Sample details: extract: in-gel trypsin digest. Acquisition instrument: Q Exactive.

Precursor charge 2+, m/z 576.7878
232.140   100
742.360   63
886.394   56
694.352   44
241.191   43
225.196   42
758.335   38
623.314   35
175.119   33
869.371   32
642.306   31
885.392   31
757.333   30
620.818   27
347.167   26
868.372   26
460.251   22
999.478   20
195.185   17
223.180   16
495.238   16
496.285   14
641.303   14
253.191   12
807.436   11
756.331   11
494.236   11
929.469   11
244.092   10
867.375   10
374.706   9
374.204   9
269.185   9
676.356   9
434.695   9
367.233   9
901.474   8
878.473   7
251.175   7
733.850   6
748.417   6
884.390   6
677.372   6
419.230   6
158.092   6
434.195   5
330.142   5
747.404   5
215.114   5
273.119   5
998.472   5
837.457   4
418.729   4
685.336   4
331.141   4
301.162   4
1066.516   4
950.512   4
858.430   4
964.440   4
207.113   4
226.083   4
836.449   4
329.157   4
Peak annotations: y1 +R at 175.119; y2 +G at 232.140; y3 +N(+0.98) at 347.167; y4 +I at 460.251; y1-NH3 at 158.092; y2-NH3 at 215.114; y3-H2O at 329.157; y3-NH3 at 330.142; y6-NH3 at 742.360
Potential peptides:
1) S(+79.97)ILK(+42.01)EIN(+0.98)GR, firm, 99%
Mods: phosphorylation on S1, acetylation on K4 and deamidation on N7; Formula: C46H82N13O19P; Explained intensity: 25%; Cleavages seen: 4 of 8; Precursor neutral mass: 1151.561 Da; Order taken from the database: S1-E5